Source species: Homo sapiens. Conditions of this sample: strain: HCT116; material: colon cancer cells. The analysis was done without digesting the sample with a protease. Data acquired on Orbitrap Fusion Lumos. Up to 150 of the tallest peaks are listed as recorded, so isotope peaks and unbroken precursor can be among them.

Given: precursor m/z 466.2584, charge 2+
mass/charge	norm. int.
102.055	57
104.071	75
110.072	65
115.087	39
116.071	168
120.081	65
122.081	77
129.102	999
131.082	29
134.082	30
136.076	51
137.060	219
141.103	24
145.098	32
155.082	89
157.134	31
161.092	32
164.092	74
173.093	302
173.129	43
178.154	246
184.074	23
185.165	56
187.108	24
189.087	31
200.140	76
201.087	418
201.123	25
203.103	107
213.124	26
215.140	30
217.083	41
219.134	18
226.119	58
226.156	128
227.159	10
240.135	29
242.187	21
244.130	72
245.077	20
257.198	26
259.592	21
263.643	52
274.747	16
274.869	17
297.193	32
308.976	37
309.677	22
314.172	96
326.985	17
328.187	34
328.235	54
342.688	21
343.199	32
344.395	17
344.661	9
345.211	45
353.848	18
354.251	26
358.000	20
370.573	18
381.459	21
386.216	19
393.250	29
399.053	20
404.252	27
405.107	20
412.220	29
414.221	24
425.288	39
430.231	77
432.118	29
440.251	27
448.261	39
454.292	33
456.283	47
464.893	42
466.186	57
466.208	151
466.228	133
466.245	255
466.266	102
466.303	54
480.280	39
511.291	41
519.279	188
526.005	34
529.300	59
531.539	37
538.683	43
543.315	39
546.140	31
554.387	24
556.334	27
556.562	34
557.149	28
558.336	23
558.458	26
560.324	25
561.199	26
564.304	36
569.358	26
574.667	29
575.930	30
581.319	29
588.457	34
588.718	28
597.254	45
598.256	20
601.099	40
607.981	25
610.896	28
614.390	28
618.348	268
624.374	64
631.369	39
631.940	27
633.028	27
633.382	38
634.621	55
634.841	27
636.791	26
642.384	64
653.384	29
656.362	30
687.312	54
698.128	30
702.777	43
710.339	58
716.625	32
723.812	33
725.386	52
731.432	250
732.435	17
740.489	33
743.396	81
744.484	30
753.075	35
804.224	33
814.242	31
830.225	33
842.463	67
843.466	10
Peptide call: AELVDKSVA (0.99)
Modifications: none; Explained intensity: 24%; Neutral mass: 930.502 Da
Peak annotations: {"201.087": "b(2)+", "173.093": "a(2)+", "618.348": "y(6)+", "731.432": "y(7)+", "519.279": "y(5)+", "314.172": "b(3)+", "743.396": "b(7)+", "430.231": "int(VDKS)", "842.463": "b(8)+", "102.055": "imm(E)", "725.386": "b(7)-H2O+", "456.283": "int(LVDK)", "328.187": "int(LVD)", "343.199": "int(VDK)", "656.362": "b(6)+", "404.252": "y(4)+", "309.677": "y(6)++", "732.435": "y(7)+ 13C", "843.466": "b(8)+ 13C"}